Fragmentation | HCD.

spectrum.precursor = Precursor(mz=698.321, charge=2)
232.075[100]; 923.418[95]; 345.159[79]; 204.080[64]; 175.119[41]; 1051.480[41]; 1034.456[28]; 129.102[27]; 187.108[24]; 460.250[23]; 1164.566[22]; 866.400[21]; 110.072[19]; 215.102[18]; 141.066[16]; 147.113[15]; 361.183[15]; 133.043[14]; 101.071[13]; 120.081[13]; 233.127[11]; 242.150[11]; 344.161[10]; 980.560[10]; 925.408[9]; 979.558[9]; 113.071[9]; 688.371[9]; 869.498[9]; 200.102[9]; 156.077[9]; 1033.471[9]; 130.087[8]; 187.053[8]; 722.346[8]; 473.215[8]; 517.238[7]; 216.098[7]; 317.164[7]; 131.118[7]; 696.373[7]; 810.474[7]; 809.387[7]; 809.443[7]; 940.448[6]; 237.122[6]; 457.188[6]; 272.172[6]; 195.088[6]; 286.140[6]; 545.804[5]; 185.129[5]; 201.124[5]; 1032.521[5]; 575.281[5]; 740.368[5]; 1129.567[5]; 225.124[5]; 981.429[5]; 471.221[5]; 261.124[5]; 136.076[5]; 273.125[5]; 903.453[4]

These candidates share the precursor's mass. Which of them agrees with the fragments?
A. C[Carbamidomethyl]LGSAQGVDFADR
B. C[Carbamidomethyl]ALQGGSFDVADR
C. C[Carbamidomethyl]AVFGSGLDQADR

B, that is, C[Carbamidomethyl]ALQGGSFDVADR.

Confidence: secure, 99%
Annotation: {"imm(Q)": 101.07, "imm(F)": 120.08, "a1": 133.04, "y1": 175.12, "internal AL": 185.13, "internal DV-CO": 187.11, "a2": 204.08, "internal DV": 215.10, "b2": 232.08, "internal LQ": 242.15, "internal DVA": 286.14, "a3": 317.16, "b3": 345.16, "y3": 361.18, "y4": 460.25, "b4": 473.22, "y10-H2O^2": 517.24, "y5": 575.28, "y6": 722.35, "y8": 866.40, "y9": 923.42, "y10-H2O": 1033.47, "y10-NH3": 1034.46, "y10": 1051.48, "y11": 1164.57}